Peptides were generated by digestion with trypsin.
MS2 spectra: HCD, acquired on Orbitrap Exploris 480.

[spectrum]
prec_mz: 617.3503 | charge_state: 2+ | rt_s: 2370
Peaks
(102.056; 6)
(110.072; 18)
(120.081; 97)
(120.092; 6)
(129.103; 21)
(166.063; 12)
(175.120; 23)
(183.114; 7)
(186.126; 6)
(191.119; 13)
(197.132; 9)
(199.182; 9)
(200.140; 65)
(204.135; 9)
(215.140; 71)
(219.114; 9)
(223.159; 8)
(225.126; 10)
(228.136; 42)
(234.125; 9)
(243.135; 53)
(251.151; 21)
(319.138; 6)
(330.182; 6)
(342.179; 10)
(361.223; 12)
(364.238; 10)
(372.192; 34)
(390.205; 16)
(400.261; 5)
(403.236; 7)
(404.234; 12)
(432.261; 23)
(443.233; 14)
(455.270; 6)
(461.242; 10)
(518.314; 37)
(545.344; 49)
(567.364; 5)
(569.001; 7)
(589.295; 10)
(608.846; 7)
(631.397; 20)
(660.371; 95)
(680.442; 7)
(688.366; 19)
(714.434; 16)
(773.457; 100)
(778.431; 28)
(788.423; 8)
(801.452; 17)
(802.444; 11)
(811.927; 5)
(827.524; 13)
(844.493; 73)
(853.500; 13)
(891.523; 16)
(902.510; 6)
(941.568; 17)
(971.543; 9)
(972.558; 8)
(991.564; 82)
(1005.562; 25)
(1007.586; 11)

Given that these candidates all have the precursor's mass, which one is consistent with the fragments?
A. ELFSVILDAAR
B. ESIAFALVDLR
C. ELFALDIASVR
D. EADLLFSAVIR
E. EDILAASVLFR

Candidate C. b and y ions matched in the spectrum: 5 for A, 2 for B, 12 for C, 2 for D and 1 for E.

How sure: 0.99
Fragment matches:
y7: 773.46
immonium F: 120.08
y6: 660.37
y9: 991.56
y8: 844.49
a2: 215.14
b2: 243.14
y5: 545.34
b3-H2O: 372.19
y4: 432.26
y1: 175.12
b3: 390.21
b4-H2O: 443.23
int. FA-CO: 191.12
y3: 361.22
b7: 802.44
b4: 461.24
b2-H2O: 225.13
int. FA: 219.11
a1: 102.06